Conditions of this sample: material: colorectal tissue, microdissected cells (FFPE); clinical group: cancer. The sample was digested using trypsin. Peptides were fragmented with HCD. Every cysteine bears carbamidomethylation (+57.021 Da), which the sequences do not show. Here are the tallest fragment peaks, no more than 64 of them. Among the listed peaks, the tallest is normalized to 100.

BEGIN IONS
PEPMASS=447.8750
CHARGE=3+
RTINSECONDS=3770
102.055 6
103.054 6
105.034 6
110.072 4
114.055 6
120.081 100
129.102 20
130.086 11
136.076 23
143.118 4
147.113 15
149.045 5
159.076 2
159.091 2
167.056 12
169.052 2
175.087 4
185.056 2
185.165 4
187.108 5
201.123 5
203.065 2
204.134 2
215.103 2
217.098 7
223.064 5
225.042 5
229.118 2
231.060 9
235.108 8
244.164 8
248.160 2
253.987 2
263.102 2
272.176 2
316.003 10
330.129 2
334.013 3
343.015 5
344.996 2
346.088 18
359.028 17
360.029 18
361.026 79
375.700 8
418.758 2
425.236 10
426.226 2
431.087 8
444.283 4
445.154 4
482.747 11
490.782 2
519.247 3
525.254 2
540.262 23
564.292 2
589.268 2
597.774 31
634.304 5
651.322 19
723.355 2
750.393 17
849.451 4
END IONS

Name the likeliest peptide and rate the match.
1) FDDDVVSRCTK | 99%

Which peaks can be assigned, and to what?
| m/z | ion |
|---|---|
| 120.081 | Imm-F |
| 597.774 | y10^2+ |
| 540.262 | y9^2+ |
| 129.102 | y1-H2O |
| 651.322 | y5 |
| 346.088 | internal DDD |
| 750.393 | y6 |
| 147.113 | y1 |
| 482.747 | y8^2+ |
| 130.086 | y1-NH3 |
| 425.236 | y7^2+ |
| 231.060 | internal DD |
| 235.108 | a2 |
| 375.700 | y6^2+ |
| 187.108 | internal VS |
| 445.154 | internal DDDV |
| 330.129 | internal DDV |
| 215.103 | internal DV |
| 564.292 | y4 |
| 203.065 | internal DD-CO |
| 263.102 | b2 |
| 248.160 | y2 |

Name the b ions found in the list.
b2.